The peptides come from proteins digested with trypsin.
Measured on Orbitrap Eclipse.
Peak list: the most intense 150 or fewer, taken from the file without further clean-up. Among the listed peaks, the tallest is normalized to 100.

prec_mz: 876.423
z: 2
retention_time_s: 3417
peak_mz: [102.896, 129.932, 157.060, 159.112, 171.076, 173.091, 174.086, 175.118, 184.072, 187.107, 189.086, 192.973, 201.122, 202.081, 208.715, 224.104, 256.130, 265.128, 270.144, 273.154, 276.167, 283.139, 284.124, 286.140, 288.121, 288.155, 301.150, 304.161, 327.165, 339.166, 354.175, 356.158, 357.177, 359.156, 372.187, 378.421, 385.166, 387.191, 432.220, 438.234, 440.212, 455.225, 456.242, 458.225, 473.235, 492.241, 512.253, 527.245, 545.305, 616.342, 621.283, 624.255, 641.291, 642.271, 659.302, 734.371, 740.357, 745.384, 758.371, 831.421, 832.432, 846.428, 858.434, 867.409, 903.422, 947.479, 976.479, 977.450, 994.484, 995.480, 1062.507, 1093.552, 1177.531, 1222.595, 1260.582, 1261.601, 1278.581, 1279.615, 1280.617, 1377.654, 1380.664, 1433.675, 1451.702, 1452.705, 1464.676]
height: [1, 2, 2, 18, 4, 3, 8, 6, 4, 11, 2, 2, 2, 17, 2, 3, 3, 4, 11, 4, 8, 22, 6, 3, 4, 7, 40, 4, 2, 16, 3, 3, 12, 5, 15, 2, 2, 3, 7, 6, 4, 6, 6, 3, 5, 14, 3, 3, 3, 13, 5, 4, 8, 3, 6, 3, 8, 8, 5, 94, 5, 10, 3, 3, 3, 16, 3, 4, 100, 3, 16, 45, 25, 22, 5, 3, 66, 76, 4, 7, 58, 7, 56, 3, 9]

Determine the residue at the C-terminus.
R = arginine.

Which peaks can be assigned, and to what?
175.118 is y1 +R | 276.167 is y2 +T | 492.241 is y4 +SE | 621.283 is y5 +E | 734.371 is y6 +L | 831.421 is y7 +P | 994.484 is y8 +Y | 1093.552 is y9 +V | 1222.595 is y10 +E | 1279.615 is y11 +G | 1380.664 is y12 +T | 1451.702 is y13 +A | 202.081 is b2 +NS | 301.150 is b3 +V | 372.187 is b4 +A | 473.235 is b5 +T | 659.302 is b7 +GE | 758.371 is b8 +V | 976.479 is y8-H2O | 977.450 is y8-NH3 | 1261.601 is y11-H2O | 184.072 is b2-H2O | 283.139 is b3-H2O | 284.124 is b3-NH3 | 354.175 is b4-H2O | 455.225 is b5-H2O | 641.291 is b7-H2O | 642.271 is b7-NH3 | 740.357 is b8-H2O | 903.422 is b9-H2O | 174.086 is a2 | 273.154 is a3 | 159.112 is int. SV-CO | 173.091 is int. AT | 187.107 is int. SV | 286.140 is int. GEV | 288.121 is int. TGE | 359.156 is int. ATGE | 995.480 is y8 13C | 1280.617 is y11 13C | 1452.705 is y13 13C

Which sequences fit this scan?
1) NSVATGEVYPLESETR, probability 99%

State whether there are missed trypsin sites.
No.

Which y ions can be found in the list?
y1, y2, y4, y5, y6, y7, y8, y9, y10, y11, y12 and y13.

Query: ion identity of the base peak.
Ion y8 is the peak at m/z 994.484: the last 8 residues (YPLESETR), charge 1+.

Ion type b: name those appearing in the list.
b2, b3, b4, b5, b7 and b8.